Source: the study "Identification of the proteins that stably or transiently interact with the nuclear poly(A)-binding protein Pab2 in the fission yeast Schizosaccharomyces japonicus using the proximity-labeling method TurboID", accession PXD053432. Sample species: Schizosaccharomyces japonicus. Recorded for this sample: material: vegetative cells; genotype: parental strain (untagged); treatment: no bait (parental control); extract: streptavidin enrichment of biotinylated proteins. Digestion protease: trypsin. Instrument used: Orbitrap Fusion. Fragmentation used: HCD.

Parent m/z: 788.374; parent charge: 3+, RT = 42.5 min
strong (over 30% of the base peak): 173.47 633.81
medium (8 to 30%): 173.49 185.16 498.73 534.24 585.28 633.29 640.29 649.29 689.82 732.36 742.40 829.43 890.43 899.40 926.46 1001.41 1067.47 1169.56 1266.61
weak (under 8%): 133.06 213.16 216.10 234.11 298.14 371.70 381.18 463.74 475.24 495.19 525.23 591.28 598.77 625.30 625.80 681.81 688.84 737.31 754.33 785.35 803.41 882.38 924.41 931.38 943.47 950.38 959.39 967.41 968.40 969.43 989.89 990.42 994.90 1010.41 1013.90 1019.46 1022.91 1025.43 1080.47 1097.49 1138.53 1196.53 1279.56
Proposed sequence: YANELYSQQPPENSPGIWNR, probability 0.90
Formula: C105H151N29O34
Bond coverage: 9 of 19
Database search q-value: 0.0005
Taxon: Schizosaccharomyces japonicus
Precursor neutral mass: 2362.100 Da
Residues the ladder does not order: Y1-L5, S7-Q8, P11-E12, P15-I17, W18-R20
Fragment ions:
y6 2+: 371.70
y3: 475.24
PPENS internal: 525.23
y10 2+: 585.28
b5: 591.28
y11-NH3 2+: 625.30
y11 2+: 633.81
y12-H2O 2+: 688.84
b6-NH3: 737.31
y6: 742.40
b6: 754.33
y7: 829.43
y8: 943.47
b8: 969.43
b9: 1097.49
y10: 1169.56
y11: 1266.61